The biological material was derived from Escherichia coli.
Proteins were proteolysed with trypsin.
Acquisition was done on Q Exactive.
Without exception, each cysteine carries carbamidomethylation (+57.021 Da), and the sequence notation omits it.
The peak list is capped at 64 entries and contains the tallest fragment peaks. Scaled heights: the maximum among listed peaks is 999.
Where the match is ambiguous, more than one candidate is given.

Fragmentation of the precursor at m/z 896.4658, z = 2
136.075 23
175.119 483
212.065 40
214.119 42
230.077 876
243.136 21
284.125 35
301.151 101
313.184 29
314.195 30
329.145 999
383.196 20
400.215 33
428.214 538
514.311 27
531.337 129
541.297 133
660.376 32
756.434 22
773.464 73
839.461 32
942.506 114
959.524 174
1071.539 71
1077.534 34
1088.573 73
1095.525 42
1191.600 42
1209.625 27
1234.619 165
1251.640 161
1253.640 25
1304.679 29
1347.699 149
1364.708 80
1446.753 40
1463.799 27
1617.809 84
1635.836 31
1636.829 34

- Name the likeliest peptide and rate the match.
  DNVVIYEGELESLRR (confidence 0.99)

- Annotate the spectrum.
  b3: 329.145
b2: 230.077
b4: 428.214
y1: 175.119
y8: 959.524
y10-NH3: 1234.619
y10: 1251.640
y11-NH3: 1347.699
b5: 541.297
y4: 531.337
y8-NH3: 942.506
a3: 301.151
b14: 1617.809
y11: 1364.708
y9: 1088.573
y6: 773.464
y9-NH3: 1071.539
internal NV: 214.119
y12-NH3: 1446.753
b2-H2O: 212.065
a4: 400.215
y5: 660.376
y2-NH3: 314.195
internal NVV: 313.184
y12: 1463.799
y4-NH3: 514.311
Y immonium: 136.075
y6-NH3: 756.434

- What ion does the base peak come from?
  For m/z 329.145, the assignment is b3: the first 3 residues (DNV), charge 1+.